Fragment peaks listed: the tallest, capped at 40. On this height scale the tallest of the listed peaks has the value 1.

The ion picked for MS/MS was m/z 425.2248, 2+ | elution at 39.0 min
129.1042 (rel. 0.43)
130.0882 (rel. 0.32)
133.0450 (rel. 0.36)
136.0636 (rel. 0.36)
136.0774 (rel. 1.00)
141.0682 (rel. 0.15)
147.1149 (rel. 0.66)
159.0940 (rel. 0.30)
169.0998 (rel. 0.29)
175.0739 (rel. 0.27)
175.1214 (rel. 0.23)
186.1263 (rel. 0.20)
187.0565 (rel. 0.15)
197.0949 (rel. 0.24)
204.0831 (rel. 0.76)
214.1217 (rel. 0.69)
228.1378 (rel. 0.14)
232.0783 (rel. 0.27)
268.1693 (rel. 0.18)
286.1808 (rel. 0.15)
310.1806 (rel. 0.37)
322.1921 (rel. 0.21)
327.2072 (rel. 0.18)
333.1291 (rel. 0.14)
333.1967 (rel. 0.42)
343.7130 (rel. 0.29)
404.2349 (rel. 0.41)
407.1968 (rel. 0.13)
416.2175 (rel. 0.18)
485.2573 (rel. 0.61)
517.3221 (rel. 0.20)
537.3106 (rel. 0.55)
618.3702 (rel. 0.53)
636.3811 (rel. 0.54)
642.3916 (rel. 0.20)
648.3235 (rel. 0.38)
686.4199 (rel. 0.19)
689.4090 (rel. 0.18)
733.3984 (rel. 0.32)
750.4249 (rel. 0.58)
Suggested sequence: C[+57.0215]ATLAWK (99%)
Formula: C38H60N10O10S | Precursor mass error: +16.0 ppm | Cleavages seen: 6 of 6 | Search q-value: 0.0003 | Protein: Iron-sulfur cluster assembly sulfur-transfer protein (Zn(2+)-dependent) (sufU, A0A1D2LW02) | Organism: Brochothrix thermosphacta | Order taken from the database: none
What each peak is: y1-H2O 129.1042, y1-NH3 130.0882, a1 133.0450, y1 147.1149, W immonium 159.0940, a2 204.0831, b2 232.0783, internal-ATL-H2O 268.1693, internal-ATL 286.1808, b3 333.1291, y2 333.1967, y3 404.2349, prec-H2O²⁺ 416.2175, y4 517.3221, y5 618.3702, y6 689.4090

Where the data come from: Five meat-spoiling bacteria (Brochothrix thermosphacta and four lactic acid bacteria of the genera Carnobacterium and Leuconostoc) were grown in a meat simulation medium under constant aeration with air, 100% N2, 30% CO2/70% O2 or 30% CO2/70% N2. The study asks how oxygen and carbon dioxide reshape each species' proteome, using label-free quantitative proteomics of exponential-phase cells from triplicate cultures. Protease used: trypsin. Instrument and fragmentation method: Q Exactive HF-X, HCD.